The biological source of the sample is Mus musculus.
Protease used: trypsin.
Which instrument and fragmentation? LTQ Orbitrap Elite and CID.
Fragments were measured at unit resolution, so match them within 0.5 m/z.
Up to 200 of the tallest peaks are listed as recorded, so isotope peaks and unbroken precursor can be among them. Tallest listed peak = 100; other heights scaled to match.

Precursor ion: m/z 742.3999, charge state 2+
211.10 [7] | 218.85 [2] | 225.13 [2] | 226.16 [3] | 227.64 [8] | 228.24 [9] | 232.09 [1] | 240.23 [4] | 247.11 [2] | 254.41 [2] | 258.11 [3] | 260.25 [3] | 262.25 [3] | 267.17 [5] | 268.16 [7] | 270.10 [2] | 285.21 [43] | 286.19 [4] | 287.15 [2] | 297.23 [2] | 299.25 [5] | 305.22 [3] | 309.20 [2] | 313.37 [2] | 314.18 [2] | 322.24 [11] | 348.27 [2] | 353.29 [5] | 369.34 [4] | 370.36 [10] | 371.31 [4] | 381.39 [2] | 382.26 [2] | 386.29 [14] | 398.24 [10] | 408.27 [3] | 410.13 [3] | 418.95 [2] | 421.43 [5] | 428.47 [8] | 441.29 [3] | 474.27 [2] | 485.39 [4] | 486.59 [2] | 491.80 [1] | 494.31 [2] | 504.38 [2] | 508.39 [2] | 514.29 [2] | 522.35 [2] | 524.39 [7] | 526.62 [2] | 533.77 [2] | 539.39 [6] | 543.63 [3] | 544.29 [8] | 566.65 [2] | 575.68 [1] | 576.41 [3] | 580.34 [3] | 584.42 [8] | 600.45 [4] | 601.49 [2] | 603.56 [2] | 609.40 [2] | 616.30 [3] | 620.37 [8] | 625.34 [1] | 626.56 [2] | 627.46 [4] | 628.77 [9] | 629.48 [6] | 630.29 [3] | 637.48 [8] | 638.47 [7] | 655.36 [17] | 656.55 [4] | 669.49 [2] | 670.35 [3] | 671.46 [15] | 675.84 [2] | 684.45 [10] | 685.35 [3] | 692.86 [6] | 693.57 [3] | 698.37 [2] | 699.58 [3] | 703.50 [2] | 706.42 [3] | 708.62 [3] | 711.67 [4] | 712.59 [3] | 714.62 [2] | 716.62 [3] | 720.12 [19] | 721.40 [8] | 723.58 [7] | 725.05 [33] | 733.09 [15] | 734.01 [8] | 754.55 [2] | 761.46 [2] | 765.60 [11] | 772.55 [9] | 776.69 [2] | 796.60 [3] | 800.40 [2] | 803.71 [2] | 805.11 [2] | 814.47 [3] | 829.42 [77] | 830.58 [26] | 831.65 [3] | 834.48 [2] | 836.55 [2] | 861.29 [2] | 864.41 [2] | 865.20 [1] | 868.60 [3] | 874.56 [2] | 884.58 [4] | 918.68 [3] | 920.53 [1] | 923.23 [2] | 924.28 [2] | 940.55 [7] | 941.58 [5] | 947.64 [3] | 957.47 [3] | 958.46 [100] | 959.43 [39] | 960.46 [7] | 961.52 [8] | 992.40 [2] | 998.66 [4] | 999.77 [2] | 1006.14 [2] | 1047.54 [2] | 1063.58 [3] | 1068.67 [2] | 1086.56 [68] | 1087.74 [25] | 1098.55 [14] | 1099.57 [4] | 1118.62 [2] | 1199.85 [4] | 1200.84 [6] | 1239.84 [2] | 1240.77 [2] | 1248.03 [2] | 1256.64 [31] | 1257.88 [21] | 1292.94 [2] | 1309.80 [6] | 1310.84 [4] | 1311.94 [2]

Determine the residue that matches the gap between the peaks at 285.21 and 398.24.
The gap comes to 113.03. The residue that fits is leucine or isoleucine (L/I), residue mass 113.08.

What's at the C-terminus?
Arginine, i.e. R.

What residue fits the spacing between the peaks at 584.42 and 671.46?
Gap: 87.04 | Match: serine (S) | Residue mass: 87.03

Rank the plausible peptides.
VQGLKEGTSYVFR
Assignment confidence: firm
Alternative assignments: none in contention

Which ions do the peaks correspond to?
* 211.10 = b2-NH3
* 228.24 = b2
* 267.17 = b3-H2O
* 268.16 = b3-NH3
* 285.21 = b3
* 305.22 = y2-NH3
* 322.24 = y2
* 370.36 = a4
* 398.24 = b4
* 584.42 = y4
* 628.77 = y11^2
* 637.48 = b6-H2O
* 655.36 = b6
* 656.55 = b6 M+1
* 671.46 = y5
* 772.55 = y6
* 829.42 = y7
* 830.58 = y7 M+1
* 940.55 = y8-H2O
* 941.58 = y8-H2O M+1
* 958.46 = y8
* 959.43 = y8 M+1
* 1063.58 = b10
* 1068.67 = y9-H2O
* 1086.56 = y9
* 1087.74 = y9 M+1
* 1256.64 = y11
* 1309.80 = b12
* 1310.84 = b12 M+1